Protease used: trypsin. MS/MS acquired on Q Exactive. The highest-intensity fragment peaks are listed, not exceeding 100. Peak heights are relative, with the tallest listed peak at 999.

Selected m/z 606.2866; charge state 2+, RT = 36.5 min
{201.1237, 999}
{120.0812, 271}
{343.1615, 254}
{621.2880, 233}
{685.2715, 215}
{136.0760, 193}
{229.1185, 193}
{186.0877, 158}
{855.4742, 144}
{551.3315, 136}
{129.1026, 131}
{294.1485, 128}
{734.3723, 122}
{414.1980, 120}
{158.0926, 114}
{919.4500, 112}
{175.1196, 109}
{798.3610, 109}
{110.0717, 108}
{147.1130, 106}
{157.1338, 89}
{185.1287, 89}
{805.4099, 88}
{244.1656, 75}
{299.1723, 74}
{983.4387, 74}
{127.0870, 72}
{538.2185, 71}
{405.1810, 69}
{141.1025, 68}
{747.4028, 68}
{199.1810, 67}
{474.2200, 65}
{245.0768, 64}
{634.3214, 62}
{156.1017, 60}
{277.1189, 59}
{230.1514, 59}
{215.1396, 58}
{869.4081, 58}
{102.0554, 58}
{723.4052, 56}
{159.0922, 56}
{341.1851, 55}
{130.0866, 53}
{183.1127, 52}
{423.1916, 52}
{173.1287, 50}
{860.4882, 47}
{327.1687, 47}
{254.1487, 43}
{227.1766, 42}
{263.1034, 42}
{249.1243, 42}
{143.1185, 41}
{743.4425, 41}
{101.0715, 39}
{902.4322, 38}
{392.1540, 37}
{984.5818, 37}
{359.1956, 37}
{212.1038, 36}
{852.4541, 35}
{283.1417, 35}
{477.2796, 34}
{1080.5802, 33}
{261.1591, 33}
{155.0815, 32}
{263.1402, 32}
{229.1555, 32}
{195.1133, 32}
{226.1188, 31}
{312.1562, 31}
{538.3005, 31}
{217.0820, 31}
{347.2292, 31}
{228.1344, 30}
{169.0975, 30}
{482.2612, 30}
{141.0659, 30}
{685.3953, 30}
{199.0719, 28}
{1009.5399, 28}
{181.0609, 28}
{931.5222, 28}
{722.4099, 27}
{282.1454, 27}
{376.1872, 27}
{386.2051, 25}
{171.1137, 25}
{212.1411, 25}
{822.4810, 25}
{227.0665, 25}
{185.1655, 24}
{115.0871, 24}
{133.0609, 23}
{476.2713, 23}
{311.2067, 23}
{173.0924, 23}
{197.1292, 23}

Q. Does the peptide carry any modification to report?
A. Yes, report oxidation on M9.

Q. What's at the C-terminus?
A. It is lysine (K).

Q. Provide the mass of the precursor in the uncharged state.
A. 1210.559 Da, calculated as (m/z − 1.00728) × 2.

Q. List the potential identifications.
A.
  DINAIFDEM[Oxidation]K	99%

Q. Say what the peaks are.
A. 102.0554 -> Imm-E, 120.0812 -> Imm-F, 129.1026 -> y1-H2O, 130.0866 -> y1-NH3, 147.1130 -> y1, 201.1237 -> a2, 229.1185 -> b2, 230.1514 -> y2-CH4SO, 277.1189 -> y2-NH3, 294.1485 -> y2, 299.1723 -> INA internal, 343.1615 -> b3, 359.1956 -> y3-CH4SO, 376.1872 -> IFD internal, 386.2051 -> a4, 405.1810 -> y3-H2O, 414.1980 -> b4, 423.1916 -> y3, 474.2200 -> y4-CH4SO, 538.2185 -> y4, 621.2880 -> y5-CH4SO, 734.3723 -> y6-CH4SO, 805.4099 -> y7-CH4SO, 869.4081 -> y7, 919.4500 -> y8-CH4SO

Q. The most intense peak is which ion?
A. The ion a2 accounts for m/z 201.1237: the first 2 residues (DI), charge 1+, minus CO.